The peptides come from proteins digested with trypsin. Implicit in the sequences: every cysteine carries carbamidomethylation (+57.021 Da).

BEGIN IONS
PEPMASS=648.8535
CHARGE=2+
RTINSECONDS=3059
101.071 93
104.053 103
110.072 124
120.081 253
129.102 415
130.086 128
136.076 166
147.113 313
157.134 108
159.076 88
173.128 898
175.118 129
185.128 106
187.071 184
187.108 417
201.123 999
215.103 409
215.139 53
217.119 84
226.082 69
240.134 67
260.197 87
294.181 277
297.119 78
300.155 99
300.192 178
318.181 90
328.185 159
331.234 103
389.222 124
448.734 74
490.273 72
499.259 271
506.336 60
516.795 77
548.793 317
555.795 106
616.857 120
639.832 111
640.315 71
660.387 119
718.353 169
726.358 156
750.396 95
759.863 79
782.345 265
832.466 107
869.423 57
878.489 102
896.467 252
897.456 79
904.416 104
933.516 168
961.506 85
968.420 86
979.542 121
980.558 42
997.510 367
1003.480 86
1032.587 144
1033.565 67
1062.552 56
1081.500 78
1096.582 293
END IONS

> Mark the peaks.
147.113 [y1], 726.358 [y5], 896.467 [y7], 448.734 [y7 2+], 997.510 [y8], 499.259 [y8 2+], 1096.582 [y9], 548.793 [y9 2+], 201.123 [b2], 300.192 [b3], 129.102 [y1-H2O], 130.086 [y1-NH3], 832.466 [y7-CH4SO], 933.516 [y8-CH4SO], 1032.587 [y9-CH4SO], 516.795 [y9-CH4SO 2+], 173.128 [a2], 616.857 [p-CH4SO 2+], 159.076 [int. TG], 300.155 [int. GIE], 104.053 [imm(M)], 120.081 [imm(F)]

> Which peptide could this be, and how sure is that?
TVVTGIEM[Oxidation]FRK (prob. 0.99)

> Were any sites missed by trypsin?
1 skipped, after R10.

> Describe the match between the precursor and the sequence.
The calculated m/z is 648.8527, so the error is +1.3 ppm.